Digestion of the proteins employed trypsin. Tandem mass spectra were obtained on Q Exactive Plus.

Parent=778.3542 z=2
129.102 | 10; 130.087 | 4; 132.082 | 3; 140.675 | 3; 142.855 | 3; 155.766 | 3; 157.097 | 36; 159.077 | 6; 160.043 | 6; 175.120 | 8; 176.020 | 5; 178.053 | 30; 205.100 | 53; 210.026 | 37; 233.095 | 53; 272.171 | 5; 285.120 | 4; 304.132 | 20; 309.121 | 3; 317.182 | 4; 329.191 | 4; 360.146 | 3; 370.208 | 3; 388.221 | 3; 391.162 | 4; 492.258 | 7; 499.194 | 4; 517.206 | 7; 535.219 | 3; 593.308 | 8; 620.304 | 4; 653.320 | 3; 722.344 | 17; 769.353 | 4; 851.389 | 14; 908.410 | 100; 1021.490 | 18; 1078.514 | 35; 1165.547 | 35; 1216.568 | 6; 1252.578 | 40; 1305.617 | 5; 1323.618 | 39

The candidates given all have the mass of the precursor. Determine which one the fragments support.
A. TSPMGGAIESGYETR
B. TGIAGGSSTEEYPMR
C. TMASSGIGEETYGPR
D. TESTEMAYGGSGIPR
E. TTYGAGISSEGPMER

Select C (TMASSGIGEETYGPR).

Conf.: confident
Peaks accounted for: 175.120: y1; 272.171: y2; 329.191: y3; 492.258: y4; 593.308: y5; 722.344: y6; 851.389: y7; 908.410: y8; 1021.490: y9; 1078.514: y10; 1165.547: y11; 1252.578: y12; 1323.618: y13; 233.095: b2; 304.132: b3; 391.162: b4; 535.219: b6; 1305.617: y13-H2O; 517.206: b6-H2O; 205.100: a2; 769.353: parent-H2O^2; 159.077: int AS